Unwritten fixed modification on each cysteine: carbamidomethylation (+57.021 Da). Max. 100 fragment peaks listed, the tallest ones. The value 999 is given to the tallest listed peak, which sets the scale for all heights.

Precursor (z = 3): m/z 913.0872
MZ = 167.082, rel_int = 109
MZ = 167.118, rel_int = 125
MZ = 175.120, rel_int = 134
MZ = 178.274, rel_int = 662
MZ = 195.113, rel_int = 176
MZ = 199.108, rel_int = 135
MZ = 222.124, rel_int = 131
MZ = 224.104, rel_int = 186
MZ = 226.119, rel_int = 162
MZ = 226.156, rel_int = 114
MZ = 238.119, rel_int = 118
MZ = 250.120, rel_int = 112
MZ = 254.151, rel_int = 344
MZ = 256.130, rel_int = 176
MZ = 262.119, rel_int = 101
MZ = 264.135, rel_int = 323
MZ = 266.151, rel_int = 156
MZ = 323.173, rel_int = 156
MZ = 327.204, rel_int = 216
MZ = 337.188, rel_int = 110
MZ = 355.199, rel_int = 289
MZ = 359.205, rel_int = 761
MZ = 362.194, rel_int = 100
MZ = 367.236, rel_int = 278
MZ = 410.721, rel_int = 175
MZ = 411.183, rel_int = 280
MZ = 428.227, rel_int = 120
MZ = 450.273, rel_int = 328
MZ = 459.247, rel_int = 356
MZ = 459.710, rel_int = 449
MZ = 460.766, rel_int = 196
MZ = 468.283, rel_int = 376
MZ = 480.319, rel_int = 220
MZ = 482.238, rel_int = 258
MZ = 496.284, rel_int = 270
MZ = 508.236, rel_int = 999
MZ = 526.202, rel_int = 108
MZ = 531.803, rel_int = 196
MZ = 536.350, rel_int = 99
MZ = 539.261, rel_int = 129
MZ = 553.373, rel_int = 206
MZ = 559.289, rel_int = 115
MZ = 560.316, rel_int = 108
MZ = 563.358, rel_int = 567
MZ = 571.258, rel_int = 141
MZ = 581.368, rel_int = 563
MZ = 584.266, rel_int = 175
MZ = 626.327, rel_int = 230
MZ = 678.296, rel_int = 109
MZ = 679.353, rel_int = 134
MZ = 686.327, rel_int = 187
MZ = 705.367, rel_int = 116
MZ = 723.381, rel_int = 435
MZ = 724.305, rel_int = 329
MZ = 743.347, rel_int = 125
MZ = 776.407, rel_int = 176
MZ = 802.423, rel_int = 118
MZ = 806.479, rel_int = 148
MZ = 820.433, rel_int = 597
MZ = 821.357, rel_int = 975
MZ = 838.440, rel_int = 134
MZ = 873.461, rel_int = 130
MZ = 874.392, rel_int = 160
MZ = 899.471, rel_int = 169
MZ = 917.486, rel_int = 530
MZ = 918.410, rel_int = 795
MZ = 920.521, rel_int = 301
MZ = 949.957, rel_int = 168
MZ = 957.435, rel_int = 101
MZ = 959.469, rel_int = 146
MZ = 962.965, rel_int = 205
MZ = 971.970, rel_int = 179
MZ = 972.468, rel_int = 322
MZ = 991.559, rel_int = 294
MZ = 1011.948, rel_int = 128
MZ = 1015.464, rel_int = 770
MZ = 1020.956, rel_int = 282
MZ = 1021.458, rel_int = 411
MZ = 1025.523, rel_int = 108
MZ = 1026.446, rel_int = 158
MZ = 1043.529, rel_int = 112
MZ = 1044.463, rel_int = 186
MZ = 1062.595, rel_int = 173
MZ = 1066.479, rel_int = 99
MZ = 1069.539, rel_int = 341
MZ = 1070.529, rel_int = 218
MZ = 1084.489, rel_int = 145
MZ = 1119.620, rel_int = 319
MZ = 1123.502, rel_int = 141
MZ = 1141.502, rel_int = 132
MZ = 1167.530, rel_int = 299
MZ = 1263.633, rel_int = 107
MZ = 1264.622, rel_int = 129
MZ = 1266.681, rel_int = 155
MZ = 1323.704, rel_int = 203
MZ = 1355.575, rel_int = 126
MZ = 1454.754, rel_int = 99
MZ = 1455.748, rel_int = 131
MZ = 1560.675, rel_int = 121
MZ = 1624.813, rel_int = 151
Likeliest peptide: TPGVLLPGAGGAAGFGMTS(ph)PPPPTS(ph)PSR
Confidence in the match: very likely, 95%
Other possibilities: n/a
Modifications: phosphorylation on S19 and phosphorylation on S25
Chemical formula: C114H183N31O41P2S
Matched intensity: 61%
Order not shown by the fragments: T1-P2, P7-A9, T18-S19, P23-T24, P26-S27
Annotated peaks: 508.236 (y9++), 821.357 (y7), 918.410 (y8), 1015.464 (y9), 359.205 (y3), 820.433 (y8-H3PO4), 563.358 (b6-H2O), 581.368 (b6), 917.486 (y9-H3PO4), 459.710 (y8++), 723.381 (y7-H3PO4), 468.283 (b5), 459.247 (y9-H3PO4++), 254.151 (internal PGV), 724.305 (y6), 450.273 (b5-H2O), 1119.620 (b14), 920.521 (b11), 991.559 (b12), 355.199 (b4), 411.183 (y7++), 367.236 (internal PGVL), 626.327 (y6-H3PO4), 480.319 (internal PGVLL), 327.204 (a4), 553.373 (a6), 1323.704 (b16), 195.113 (internal PP), 256.130 (b3), 410.721 (y8-H3PO4++), 1062.595 (b13), 226.119 (internal PGA), 1266.681 (b15), 1624.813 (b19-H3PO4), 806.479 (b9), 1084.489 (y10-H3PO4), 199.108 (b2), 175.120 (y1), 1455.748 (b17 M+1), 167.118 (internal PP-CO), 428.227 (y4-H3PO4), 238.119 (b3-H2O), 337.188 (b4-H2O), 526.202 (y4), 262.119 (internal GFG), 362.194 (y7-H3PO4++), 1454.754 (b17)

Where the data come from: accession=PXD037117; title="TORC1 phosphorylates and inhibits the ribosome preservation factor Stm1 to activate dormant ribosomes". The study covers Saccharomyces cerevisiae and Homo sapiens. Sample conditions: extract: phosphopeptides (Fe(III)-IMAC enrichment). Source instrument: Orbitrap Fusion Lumos.